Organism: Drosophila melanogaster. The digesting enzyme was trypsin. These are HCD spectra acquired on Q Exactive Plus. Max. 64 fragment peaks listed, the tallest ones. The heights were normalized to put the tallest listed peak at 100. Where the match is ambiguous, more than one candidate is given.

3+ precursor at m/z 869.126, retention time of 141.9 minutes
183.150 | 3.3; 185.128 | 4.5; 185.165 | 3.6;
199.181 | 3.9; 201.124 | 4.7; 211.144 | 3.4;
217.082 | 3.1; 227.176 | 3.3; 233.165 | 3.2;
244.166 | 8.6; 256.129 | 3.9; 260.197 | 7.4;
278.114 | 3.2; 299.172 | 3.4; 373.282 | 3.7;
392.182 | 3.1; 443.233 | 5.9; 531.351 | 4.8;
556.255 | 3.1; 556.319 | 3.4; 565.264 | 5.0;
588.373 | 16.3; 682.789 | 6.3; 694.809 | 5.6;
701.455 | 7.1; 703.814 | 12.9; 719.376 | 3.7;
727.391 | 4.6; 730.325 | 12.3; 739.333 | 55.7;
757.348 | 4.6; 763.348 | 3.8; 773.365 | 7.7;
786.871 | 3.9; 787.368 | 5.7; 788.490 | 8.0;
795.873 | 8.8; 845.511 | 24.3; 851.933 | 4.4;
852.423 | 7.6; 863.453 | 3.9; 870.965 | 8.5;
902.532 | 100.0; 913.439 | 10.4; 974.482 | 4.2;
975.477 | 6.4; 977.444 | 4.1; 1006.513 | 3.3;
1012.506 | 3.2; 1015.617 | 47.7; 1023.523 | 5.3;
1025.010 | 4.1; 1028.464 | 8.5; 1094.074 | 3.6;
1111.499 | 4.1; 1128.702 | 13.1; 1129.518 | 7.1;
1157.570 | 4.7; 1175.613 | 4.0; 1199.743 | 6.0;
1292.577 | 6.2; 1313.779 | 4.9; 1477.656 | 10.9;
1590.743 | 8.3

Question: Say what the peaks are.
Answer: internal-AL = 185.13 | internal-LL-CO = 199.18 | internal-SL = 201.12 | internal-DT = 217.08 | internal-LL = 227.18 | y2 = 260.20 | internal-YN = 278.11 | internal-NAL = 299.17 | y3 = 373.28 | y5 = 531.35 | b11-H2O²⁺ = 556.26 | b11²⁺ = 565.26 | y6 = 588.37 | b13-H2O²⁺ = 694.81 | y7 = 701.46 | b13²⁺ = 703.81 | b14-H2O²⁺ = 730.33 | b14²⁺ = 739.33 | b7 = 757.35 | b15-H2O²⁺ = 786.87 | b15-NH3²⁺ = 787.37 | y8 = 788.49 | b15²⁺ = 795.87 | y9 = 845.51 | b16²⁺ = 852.42 | parent-NH3³⁺ = 863.45 | y10 = 902.53 | b9 = 913.44 | y11 = 1015.62 | b10 = 1028.46 | b11-H2O = 1111.50 | y12 = 1128.70 | b11 = 1129.52 | y13 = 1199.74 | b12 = 1292.58 | y14 = 1313.78 | b14 = 1477.66 | b15 = 1590.74

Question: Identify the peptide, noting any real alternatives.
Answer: LRADGEDGVDTYNALLGGSLGSAILK (confident)